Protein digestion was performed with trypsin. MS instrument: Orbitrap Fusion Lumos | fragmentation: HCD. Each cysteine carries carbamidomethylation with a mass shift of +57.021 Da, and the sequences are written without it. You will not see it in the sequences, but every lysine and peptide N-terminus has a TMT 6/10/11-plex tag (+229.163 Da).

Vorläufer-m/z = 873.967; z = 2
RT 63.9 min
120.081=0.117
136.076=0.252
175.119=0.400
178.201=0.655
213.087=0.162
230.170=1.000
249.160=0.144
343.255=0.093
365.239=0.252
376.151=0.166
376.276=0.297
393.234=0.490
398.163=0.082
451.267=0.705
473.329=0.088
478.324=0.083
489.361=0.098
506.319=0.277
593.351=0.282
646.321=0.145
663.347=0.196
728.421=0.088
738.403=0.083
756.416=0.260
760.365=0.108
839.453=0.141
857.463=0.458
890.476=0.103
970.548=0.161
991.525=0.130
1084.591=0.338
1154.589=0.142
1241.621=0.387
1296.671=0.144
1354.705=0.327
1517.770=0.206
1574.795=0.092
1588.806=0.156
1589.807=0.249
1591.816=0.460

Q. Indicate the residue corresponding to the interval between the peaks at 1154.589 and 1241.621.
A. Taking the difference yields 87.032, in agreement with serine (S), residue mass 87.032.

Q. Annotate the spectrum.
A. 175.119 y1 +R | 451.267 y3 +YI | 663.347 y5 +PD | 890.476 y7 +LN | 991.525 y8 +T | 1154.589 y9 +Y | 1241.621 y10 +S | 1354.705 y11 +L | 393.234 b1 +Y | 506.319 b2 +L | 593.351 b3 +S | 756.416 b4 +Y | 857.463 b5 +T | 970.548 b6 +L | 1084.591 b7 +N | 1296.671 b9 +PD | 646.321 y5-NH3 | 760.365 y6-NH3 | 738.403 b4-H2O | 839.453 b5-H2O | 365.239 a1 | 478.324 a2 | 728.421 a4 | 213.087 internal PD | 376.151 internal PDY | 136.076 immonium Y | 230.170 intact tag

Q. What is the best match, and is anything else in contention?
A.
#1 YLSYTLNPDYIR | 99%

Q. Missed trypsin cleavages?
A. None were missed.

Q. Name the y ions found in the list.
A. y1, y3, y5, y7, y8, y9, y10 and y11.

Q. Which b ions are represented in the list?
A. b1, b2, b3, b4, b5, b6, b7 and b9.